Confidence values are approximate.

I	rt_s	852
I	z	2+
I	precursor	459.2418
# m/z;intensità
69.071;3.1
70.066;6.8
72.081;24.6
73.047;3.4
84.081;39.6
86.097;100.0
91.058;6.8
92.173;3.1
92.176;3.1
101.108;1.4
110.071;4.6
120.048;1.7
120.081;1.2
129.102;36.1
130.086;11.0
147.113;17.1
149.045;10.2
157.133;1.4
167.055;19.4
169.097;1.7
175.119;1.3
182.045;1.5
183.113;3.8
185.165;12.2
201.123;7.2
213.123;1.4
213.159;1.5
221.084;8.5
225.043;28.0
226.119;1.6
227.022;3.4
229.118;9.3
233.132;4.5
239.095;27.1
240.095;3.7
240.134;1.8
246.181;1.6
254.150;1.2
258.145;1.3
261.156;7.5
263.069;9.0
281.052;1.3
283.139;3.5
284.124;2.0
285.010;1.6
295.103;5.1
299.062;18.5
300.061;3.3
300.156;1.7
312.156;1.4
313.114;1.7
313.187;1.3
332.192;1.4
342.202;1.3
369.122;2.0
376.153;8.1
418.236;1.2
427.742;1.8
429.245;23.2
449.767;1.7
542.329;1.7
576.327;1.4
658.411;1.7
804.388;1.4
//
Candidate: IDM(+15.99)IPANK
Conf.: secure, 99%
Not ruled out: n/a
Molecular formula: C39H68N10O13S
Calculated mass: 916.4688 Da
Precursor error: +0.3 ppm
Explained intensity: 53%
Protein match: Membrane protein (VSAL_I1251, B6EJY9)
Protein's organism: Aliivibrio salmonicida
Precursor neutral mass: 916.469 Da
What each peak is:
- 70.066: imm P
- 84.081: imm K-NH3
- 86.097: imm L/I
- 101.108: imm K
- 129.102: y1-H2O
- 130.086: y1-NH3
- 147.113: y1
- 201.123: a2
- 229.118: b2
- 261.156: y2
- 283.139: internal PAN
- 312.156: b3-CH4SO
- 332.192: y3
- 376.153: b3
- 429.245: y4
- 542.329: y5
- 804.388: y7

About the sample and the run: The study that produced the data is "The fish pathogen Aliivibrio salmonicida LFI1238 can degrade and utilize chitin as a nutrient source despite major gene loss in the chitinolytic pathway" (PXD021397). In terms of species, the sample is from Aliivibrio salmonicida LFI1238. Sample details: strain: LFI1238; medium: minimal medium with 1% beta-chitin as sole carbon source; time: mid-exponential phase. Protein cleavage by trypsin. Instrument and fragmentation method: Q Exactive, HCD.